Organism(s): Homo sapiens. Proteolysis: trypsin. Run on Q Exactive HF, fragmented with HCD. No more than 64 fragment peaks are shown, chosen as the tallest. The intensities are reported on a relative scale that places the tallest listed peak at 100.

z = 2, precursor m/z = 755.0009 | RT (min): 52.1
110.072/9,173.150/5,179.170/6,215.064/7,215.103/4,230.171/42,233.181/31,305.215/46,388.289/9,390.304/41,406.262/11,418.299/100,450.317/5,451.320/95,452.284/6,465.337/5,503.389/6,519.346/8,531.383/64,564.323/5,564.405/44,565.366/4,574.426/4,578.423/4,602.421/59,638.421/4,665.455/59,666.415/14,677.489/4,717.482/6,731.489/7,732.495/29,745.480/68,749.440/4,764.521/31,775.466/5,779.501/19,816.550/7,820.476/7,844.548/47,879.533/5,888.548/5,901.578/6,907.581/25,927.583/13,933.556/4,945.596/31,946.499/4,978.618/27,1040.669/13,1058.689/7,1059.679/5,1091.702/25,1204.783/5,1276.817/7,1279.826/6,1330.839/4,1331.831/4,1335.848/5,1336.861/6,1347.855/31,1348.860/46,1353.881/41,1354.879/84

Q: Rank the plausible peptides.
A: (tmtpro)-LLAE(me)VTLK(tmtpro)
How sure: strong

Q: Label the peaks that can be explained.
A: {"215.103": "internal-AE(me)", "305.215": "tag ion", "390.304": "a1", "418.299": "b1", "451.320": "y1", "503.389": "a2", "531.383": "b2", "564.405": "y2", "574.426": "a3", "602.421": "b3", "665.455": "y3", "717.482": "a4", "745.480": "b4", "764.521": "y4", "816.550": "a5", "844.548": "b5", "907.581": "y5", "927.583": "b6-H2O", "945.596": "b6", "978.618": "y6", "1040.669": "b7-H2O", "1058.689": "b7", "1091.702": "y7"}

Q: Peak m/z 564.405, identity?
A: You are looking at y2 at m/z 564.405, which corresponds to the last 2 residues (LK), charge 1+.